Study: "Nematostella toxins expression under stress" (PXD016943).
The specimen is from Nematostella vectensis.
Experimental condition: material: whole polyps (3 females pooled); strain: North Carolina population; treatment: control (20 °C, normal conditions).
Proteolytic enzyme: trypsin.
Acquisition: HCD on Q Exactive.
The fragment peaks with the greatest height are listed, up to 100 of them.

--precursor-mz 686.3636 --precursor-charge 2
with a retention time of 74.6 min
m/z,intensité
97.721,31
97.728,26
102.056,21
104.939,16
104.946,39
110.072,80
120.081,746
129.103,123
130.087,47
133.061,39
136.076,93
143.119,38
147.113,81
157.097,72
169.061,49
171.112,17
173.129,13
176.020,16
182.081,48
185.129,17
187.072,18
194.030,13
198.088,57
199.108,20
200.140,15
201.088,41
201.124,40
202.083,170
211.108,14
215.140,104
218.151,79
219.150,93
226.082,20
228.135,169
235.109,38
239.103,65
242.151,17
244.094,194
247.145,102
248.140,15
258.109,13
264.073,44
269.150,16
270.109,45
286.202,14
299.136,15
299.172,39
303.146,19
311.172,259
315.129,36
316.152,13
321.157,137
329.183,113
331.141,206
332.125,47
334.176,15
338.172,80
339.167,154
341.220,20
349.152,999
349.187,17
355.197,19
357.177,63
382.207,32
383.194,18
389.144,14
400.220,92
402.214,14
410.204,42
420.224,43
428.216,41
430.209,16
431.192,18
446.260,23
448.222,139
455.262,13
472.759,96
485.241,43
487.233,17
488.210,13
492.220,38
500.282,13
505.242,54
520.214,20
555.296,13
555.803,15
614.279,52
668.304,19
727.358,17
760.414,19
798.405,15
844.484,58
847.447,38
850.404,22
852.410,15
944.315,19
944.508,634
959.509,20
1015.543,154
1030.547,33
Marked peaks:
147.113,y1
218.151,y2
446.260,y4
760.414,y7
847.447,y8
944.508,y9
472.759,y9(2+)
1015.543,y10
187.072,b2
244.094,b3
357.177,b4
428.216,b5
129.103,y1-18
130.087,y1-17
200.140,y2-18
201.124,y2-17
169.061,b2-18
226.082,b3-18
339.167,b4-18
410.204,b5-18
102.056,a1
329.183,a4
400.220,a5
228.135,internal-GGL
242.151,internal-GLA
299.136,internal-PSN
299.172,internal-GGLA
316.152,internal-SLD
614.279,internal-PSNSLD
Putative peptide: EGGLAPSNSLDIAK (confidence 99%)
PTMs: none | Monoisotopic mass: 1370.7042 Da | Error: +6.2 ppm | Matched intensity: 34% | Bonds covered: 9 of 13 | From protein: Glutathione transferase (NEMVEDRAFT_v1g162659, A7RTW9) | Protein positions: 77-90 | Taxon: Nematostella vectensis